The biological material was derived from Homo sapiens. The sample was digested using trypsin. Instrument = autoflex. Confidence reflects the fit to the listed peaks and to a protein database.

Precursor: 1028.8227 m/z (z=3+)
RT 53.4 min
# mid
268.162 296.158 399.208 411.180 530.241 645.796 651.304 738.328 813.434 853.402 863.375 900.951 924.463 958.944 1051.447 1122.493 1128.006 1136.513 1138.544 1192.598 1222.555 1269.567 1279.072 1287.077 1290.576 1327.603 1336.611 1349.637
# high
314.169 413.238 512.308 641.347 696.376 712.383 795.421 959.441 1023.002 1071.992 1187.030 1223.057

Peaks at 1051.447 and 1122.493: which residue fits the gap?
Difference 71.046, in line with alanine (A) (residue mass 71.037).

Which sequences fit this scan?
[Acetyl]-ATVVVEATEPEPSGSIANPAASTS[Phospho]PSLSHR
Match probability: 95%
Lower-ranked matches: none

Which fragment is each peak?
b3-H2O (296.158) | b3 (314.169) | y3 (399.208) | b4 (413.238) | b5 (512.308) | b6 (641.347) | y12 2+ (645.796) | y6 (696.376) | b7 (712.383) | y14 2+ (738.328) | b8-H2O (795.421) | b8 (813.434) | y7 (863.375) | b9-H2O (924.463) | y19 2+ (958.944) | y21-H3PO4 2+ (1023.002) | y9 (1051.447) | y21 2+ (1071.992) | y10 (1122.493) | y22-NH3 2+ (1128.006) | y22 2+ (1136.513) | y23 2+ (1187.030) | y12-H3PO4 (1192.598) | y24 2+ (1222.555) | y24 2+ M+1 (1223.057) | y25 2+ (1287.077) | y12 (1290.576) | y26-H2O 2+ (1327.603) | y26 2+ (1336.611)

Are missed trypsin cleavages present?
Zero missed sites.

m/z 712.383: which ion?
m/z 712.383, ion b7, the first 7 residues (ATVVVEA), charge 1+.

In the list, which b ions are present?
b3, b4, b5, b6, b7 and b8.